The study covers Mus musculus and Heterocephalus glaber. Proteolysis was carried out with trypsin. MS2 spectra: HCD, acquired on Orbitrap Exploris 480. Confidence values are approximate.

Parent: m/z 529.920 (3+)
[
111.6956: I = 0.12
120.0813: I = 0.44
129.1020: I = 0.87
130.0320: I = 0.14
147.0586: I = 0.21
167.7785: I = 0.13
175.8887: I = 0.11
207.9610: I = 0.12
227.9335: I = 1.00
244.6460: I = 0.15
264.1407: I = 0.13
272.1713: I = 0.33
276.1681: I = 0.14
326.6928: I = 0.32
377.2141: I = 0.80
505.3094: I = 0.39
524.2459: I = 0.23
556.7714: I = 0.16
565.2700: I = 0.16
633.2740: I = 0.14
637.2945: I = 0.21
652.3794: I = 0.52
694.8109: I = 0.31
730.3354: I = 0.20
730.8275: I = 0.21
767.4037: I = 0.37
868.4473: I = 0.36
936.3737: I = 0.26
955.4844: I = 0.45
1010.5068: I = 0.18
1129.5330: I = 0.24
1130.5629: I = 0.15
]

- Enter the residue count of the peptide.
  It contains 14 residues.

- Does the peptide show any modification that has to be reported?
  Yes: propionamide on C6.

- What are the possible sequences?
  #1 KADGSC[Propionamide]STDFKTTR (prob. 90%)

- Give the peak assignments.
  377.2141,y3
652.3794,y5
955.4844,y8
120.0813,imm(F)
505.3094,y4
767.4037,y6
868.4473,y7
326.6928,y5^2+
694.8109,y12^2+
936.3737,b9
1129.5330,y9
524.2459,p-NH3^3+
637.2945,y11^2+
730.3354,y13^2+
565.2700,y9^2+
244.6460,y4-NH3^2+
276.1681,y2
633.2740,b6